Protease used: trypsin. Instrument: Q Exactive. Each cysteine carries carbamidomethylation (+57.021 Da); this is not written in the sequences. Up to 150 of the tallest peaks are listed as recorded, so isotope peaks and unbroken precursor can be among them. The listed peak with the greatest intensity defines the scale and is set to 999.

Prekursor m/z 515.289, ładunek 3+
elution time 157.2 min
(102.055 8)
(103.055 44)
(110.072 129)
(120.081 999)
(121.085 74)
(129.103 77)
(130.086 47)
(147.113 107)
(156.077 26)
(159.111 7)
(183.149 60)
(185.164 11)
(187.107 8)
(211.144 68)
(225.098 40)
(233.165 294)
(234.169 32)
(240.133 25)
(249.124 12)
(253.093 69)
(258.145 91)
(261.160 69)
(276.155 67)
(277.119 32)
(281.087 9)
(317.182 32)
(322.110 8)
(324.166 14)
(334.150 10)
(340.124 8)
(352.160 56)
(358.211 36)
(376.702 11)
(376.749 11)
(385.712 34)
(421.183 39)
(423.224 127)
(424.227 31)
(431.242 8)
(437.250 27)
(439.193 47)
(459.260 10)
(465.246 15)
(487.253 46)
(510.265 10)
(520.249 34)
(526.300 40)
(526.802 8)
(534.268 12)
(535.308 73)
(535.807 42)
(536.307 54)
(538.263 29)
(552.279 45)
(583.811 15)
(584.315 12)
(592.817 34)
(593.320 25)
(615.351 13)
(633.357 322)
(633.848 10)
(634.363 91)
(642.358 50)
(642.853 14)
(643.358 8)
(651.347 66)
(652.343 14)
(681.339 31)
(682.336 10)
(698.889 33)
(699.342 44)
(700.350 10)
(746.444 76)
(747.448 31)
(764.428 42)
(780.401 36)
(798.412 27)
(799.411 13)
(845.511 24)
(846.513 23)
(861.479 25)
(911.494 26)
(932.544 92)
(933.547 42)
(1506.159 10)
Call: FLVDHSVLPLFEK
Probability correct: 0.99
Molecular formula: C75H114N16O19
Theoretical neutral mass: 1542.8446 Da
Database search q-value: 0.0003
Residues the ladder does not order: P9-L10
Interpreted peaks: 102.055 = immonium E; 110.072 = immonium H; 120.081 = immonium F; 121.085 = immonium F 13C; 129.103 = y1-H2O; 130.086 = y1-NH3; 147.113 = y1; 159.111 = internal SV-CO; 183.149 = internal LP-CO; 187.107 = internal SV; 211.144 = internal LP; 225.098 = internal HS; 233.165 = a2; 234.169 = a2 13C; 249.124 = internal FE-CO; 253.093 = internal DH; 258.145 = y2-H2O; 261.160 = b2; 276.155 = y2; 277.119 = internal FE; 317.182 = y5²⁺; 324.166 = internal HSV; 340.124 = internal DHS; 352.160 = internal VDH; 358.211 = internal PLF; 423.224 = y3; 424.227 = y3 13C; 437.250 = internal HSVL; 439.193 = internal VDHS; 465.246 = internal LVDH; 487.253 = internal PLFE; 526.300 = y9-H2O²⁺; 526.802 = y9-H2O²⁺ 13C; 535.308 = y9²⁺; 535.807 = y9²⁺ 13C; 536.307 = y9²⁺ 13C2; 583.811 = y10-H2O²⁺; 584.315 = y10-H2O²⁺ 13C; 592.817 = y10²⁺; 593.320 = y10²⁺ 13C; 615.351 = y5-H2O; 633.357 = y5; 633.848 = y11-NH3²⁺; 634.363 = y5 13C; 642.358 = y11²⁺; 681.339 = b6-H2O; 698.889 = y12²⁺; 699.342 = b6; 700.350 = b6 13C; 746.444 = y6; 747.448 = y6 13C; 780.401 = b7-H2O; 798.412 = b7; 799.411 = b7 13C; 845.511 = y7; 846.513 = y7 13C; 911.494 = b8; 932.544 = y8; 933.547 = y8 13C